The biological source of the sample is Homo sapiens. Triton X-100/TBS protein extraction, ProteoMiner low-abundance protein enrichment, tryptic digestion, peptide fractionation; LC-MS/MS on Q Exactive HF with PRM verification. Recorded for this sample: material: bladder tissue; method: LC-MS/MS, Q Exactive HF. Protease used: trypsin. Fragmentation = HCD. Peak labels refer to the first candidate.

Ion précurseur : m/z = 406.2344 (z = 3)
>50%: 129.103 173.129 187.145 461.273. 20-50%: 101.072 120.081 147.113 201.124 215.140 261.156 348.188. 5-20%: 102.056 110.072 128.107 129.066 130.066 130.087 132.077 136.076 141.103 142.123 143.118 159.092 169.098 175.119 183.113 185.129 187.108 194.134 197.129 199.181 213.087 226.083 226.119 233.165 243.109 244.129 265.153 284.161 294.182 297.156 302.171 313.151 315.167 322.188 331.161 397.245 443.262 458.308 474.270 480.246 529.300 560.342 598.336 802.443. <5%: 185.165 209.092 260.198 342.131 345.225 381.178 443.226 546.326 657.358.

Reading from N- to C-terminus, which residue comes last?
Lysine, symbol K.

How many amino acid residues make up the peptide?
Residue count: 11.

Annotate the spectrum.
immonium Q 101.072
y1-H2O 129.103
y1-NH3 130.087
y1 147.113
IS-CO internal 173.129
IS-H2O internal 183.113
a2 187.145
b2-H2O 197.129
IS internal 201.124
b2 215.140
NQ internal 243.109
y2-NH3 244.129
y2 261.156
b3-H2O 284.161
SIN-H2O internal 297.156
b3 302.171
SIN internal 315.167
y3-NH3 331.161
y3 348.188
b4-H2O 397.245
SINQ internal 443.226
y4-H2O 443.262
y4 461.273
b5 529.300
y5 560.342
b6 657.358
y7 802.443

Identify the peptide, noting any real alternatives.
TISINQVLSNK (99%)

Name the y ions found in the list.
y1, y2, y3, y4, y5 and y7.